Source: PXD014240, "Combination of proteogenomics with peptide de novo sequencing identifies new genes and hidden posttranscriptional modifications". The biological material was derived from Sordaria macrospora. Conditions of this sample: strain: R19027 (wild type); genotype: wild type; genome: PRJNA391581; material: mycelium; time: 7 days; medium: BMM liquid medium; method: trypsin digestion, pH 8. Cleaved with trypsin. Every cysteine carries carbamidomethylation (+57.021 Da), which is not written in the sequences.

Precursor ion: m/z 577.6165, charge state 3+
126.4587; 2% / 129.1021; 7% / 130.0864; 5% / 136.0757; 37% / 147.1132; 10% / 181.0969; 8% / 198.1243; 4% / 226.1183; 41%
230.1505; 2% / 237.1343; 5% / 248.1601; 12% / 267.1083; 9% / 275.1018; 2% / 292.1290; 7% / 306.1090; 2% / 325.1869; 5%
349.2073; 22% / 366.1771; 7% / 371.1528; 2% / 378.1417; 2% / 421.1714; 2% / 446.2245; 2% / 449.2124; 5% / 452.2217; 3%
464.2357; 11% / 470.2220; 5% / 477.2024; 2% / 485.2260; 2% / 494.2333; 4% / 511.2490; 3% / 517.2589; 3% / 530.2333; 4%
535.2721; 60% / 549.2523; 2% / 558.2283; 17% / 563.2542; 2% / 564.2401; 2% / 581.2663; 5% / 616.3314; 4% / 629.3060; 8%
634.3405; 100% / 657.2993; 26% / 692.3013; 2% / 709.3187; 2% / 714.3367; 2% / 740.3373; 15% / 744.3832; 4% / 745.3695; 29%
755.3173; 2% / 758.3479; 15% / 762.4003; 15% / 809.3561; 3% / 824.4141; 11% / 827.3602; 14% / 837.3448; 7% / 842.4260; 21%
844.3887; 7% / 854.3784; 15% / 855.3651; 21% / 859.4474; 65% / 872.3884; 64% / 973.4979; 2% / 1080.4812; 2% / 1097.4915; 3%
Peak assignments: 147.1132 [y1 +K], 248.1601 [y2 +T], 349.2073 [y3 +T], 464.2357 [y4 +D], 535.2721 [y5 +A], 634.3405 [y6 +V], 762.4003 [y7 +Q], 859.4474 [y8 +P], 973.4979 [y9 +N], 292.1290 [b2 +YQ], 421.1714 [b3 +E], 558.2283 [b4 +H], 657.2993 [b5 +V], 758.3479 [b6 +T], 872.3884 [b7 +N], 485.2260 [b8^2 +P], 1097.4915 [b9 +Q], 549.2523 [b9^2], 129.1021 [y1-H2O], 130.0864 [y1-NH3], 230.1505 [y2-H2O], 446.2245 [y4-H2O], 517.2589 [y5-H2O], 616.3314 [y6-H2O], 744.3832 [y7-H2O], 745.3695 [y7-NH3], 842.4260 [y8-NH3], 275.1018 [b2-NH3], 740.3373 [b6-H2O], 854.3784 [b7-H2O], 855.3651 [b7-NH3], 1080.4812 [b9-NH3], 530.2333 [a4], 629.3060 [a5], 844.3887 [a7], 198.1243 [internal PQ-CO], 226.1183 [internal PQ], 237.1343 [internal HV], 267.1083 [internal EH], 325.1869 [internal PQV], 366.1771 [internal EHV], 452.2217 [internal HVTN], 494.2333 [internal QEHV], 511.2490 [internal PQVAD], 136.0757 [imm(Y)]
First choice: YQEHVTNPQVADTTK
Reliability: 0.99
Molecular formula: C74H115N21O27
Calculated monoisotopic mass: 1729.8271 Da
Precursor error: +0.3 ppm
Intensity explained: 90%
Bonds covered: 13 of 14
Protein: Serine hydrolase domain-containing protein (SMACR_03778, A0A8S8ZE55)
Taxon: Sordaria macrospora